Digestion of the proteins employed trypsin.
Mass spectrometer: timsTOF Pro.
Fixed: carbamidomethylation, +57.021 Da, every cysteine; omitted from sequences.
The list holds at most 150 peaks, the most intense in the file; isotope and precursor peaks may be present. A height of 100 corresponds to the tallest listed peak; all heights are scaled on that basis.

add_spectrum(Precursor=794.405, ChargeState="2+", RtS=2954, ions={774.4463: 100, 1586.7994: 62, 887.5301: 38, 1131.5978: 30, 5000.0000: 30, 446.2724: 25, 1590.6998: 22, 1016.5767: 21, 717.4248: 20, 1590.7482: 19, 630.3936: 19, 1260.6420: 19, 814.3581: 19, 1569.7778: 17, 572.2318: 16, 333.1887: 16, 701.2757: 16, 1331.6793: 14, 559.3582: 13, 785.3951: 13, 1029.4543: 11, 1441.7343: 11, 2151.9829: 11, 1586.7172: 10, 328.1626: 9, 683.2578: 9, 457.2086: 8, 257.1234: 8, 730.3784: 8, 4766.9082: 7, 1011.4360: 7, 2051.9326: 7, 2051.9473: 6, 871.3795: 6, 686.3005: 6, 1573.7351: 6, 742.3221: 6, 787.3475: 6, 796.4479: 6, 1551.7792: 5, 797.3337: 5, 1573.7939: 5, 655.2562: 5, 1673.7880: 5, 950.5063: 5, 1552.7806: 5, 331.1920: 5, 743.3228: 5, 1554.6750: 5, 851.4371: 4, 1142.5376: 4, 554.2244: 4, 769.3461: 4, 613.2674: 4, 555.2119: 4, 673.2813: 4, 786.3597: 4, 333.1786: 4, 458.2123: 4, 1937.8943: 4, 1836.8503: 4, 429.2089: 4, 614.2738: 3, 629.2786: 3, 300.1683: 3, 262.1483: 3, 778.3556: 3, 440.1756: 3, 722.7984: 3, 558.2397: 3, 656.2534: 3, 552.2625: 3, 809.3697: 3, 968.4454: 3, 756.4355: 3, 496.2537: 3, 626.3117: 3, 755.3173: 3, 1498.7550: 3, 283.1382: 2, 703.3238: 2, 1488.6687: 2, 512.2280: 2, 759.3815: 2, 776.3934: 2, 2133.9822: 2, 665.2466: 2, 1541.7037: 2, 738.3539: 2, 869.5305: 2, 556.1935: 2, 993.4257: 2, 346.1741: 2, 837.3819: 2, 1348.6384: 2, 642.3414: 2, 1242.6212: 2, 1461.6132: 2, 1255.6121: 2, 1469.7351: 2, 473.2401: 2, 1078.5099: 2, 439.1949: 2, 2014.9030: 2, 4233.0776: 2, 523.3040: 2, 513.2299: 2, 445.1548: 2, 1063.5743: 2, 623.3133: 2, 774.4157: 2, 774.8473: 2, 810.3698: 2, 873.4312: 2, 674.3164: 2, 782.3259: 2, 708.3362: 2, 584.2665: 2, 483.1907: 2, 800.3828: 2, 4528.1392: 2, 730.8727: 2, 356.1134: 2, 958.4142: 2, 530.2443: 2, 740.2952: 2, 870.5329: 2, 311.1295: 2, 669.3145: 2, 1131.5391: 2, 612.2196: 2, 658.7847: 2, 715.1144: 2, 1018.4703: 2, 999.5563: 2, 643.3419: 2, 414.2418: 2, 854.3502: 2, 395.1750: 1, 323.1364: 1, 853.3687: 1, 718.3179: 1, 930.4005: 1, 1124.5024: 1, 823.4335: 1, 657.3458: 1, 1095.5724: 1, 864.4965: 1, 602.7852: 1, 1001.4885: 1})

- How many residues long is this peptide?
  Length: 16 residues.

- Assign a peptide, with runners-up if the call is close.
    AGQAEDELGSAIIASR 99%

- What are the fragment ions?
  774.4463 -> y8; 887.5301 -> y9; 1131.5978 -> y11; 446.2724 -> y4; 1016.5767 -> y10; 717.4248 -> y7; 630.3936 -> y6; 1260.6420 -> y12; 814.3581 -> b8; 572.2318 -> b6; 333.1887 -> y3; 701.2757 -> b7; 1331.6793 -> y13; 559.3582 -> y5; 785.3951 -> parent-H2O²⁺; 1029.4543 -> b11; 1441.7343 -> y14-H2O; 328.1626 -> b4; 683.2578 -> b7-H2O; 457.2086 -> b5; 257.1234 -> b3; 730.3784 -> y14²⁺; 1011.4360 -> b11-H2O; 871.3795 -> b9; 797.3337 -> b8-NH3; 1142.5376 -> b12; 554.2244 -> b6-H2O; 555.2119 -> b6-NH3; 673.2813 -> a7; 786.3597 -> a8; 458.2123 -> b5 iso1; 429.2089 -> a5; 300.1683 -> a4; 262.1483 -> y2; 440.1756 -> b5-NH3; 756.4355 -> y8-H2O; 1498.7550 -> y15-H2O; 869.5305 -> y9-H2O; 1242.6212 -> y12-H2O; 1255.6121 -> b13; 439.1949 -> b5-H2O; 445.1548 -> int(AEDE); 958.4142 -> b10; 870.5329 -> y9-H2O iso1; 311.1295 -> b4-NH3; 999.5563 -> y10-NH3; 854.3502 -> b9-NH3; 853.3687 -> b9-H2O; 657.3458 -> y13-H2O²⁺

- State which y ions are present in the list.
  y2, y3, y4, y5, y6, y7, y8, y9, y10, y11, y12, y13 and y14.

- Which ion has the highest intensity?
  The peak at m/z 774.4463 belongs to y8, i.e. the last 8 residues (GSAIIASR), charge 1+.

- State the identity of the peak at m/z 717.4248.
  The ion y7 accounts for m/z 717.4248: the last 7 residues (SAIIASR), charge 1+.